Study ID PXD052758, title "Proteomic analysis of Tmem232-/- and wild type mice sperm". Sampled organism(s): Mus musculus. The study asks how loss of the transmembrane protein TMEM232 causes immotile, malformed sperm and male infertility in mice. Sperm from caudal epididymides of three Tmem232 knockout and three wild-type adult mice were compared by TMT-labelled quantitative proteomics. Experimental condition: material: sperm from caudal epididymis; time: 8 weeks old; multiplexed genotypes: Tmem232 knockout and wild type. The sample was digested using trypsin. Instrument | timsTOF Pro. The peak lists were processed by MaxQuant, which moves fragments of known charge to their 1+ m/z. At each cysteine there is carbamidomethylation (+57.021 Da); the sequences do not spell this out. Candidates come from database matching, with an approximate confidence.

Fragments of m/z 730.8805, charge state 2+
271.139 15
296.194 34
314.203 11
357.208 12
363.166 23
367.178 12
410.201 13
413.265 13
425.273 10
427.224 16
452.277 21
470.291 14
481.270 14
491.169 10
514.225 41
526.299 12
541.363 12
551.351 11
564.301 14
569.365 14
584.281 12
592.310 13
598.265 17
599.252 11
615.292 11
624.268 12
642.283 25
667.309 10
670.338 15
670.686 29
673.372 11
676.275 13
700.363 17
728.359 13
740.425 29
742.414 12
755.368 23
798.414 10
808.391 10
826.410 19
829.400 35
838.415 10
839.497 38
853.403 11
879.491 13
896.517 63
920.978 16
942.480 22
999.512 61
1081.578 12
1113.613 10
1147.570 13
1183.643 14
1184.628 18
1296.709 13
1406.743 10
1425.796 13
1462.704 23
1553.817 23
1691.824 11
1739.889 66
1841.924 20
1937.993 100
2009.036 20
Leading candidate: ITVVGVGNVGMACAI (0.99)
Modified residues: only the fixed ones; Formula: C62H109N17O19S2; Share of listed intensity explained: 25%; Cleavages seen: 7 of 14; Observed mass: 1459.746 Da; Order not shown by the fragments: I1-V3, V4-G5, G7-N8, M11-A12, C13-I15
Interpreted peaks:
m/z 271.139: VGN internal
m/z 296.194: b3-18
m/z 314.203: b3
m/z 357.208: TVVG internal
m/z 363.166: y3
m/z 452.277: b5-18
m/z 470.291: b5
m/z 551.351: b6-18
m/z 569.365: b6
m/z 740.425: b8
m/z 839.497: b9
m/z 879.491: b10-17
m/z 896.517: b10
m/z 1081.578: b12-17
m/z 1147.570: y12